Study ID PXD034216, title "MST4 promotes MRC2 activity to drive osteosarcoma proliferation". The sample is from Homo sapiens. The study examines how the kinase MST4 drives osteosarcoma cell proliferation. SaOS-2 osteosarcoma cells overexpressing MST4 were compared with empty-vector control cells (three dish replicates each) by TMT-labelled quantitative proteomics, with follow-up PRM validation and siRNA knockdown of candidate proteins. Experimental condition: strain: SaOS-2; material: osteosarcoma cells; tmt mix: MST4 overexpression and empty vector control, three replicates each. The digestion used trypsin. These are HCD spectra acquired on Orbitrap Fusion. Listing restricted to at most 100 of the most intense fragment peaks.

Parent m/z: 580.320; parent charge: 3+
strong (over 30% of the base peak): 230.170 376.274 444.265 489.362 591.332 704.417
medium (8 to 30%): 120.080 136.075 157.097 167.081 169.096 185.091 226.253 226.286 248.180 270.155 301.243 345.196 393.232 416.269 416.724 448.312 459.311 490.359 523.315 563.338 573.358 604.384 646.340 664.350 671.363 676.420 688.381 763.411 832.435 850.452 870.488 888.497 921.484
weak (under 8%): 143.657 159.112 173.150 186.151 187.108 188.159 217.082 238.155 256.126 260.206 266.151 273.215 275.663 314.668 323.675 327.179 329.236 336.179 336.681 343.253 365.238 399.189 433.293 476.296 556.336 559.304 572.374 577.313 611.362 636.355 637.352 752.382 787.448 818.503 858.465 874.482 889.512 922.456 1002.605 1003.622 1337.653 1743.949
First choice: (tmt)-DVFLPSVDNM(ox)K(tmt)
ID confidence: confident, 99%
Also possible: none in contention
Modifications: a TMT 6/10/11-plex tag on the N-terminus, oxidation on M10 and a TMT 6/10/11-plex tag on K11
Elemental formula: C72[13C]8H129N15[15N]2O23S
Explained intensity: 54%
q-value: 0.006
Source protein: VIP36-like protein (LMAN2L, Q9H0V9)
Residues: 288-298
Organism: Homo sapiens
Precursor neutral mass: 1737.938 Da
Fragment matches: [(591.332, "b3"), (376.274, "y1"), (230.170, "whole tag"), (704.417, "b4"), (444.265, "b2"), (688.381, "y4-CH4SO"), (345.196, "b1"), (459.311, "y2-CH4SO"), (120.080, "imm(F)"), (573.358, "y3-CH4SO"), (563.338, "a3"), (676.420, "a4"), (416.269, "a2"), (888.497, "b6"), (523.315, "y2"), (870.488, "b6-H2O"), (637.352, "y3"), (787.448, "y5-CH4SO"), (399.189, "int PSVD"), (874.482, "y6-CH4SO"), (752.382, "y4")]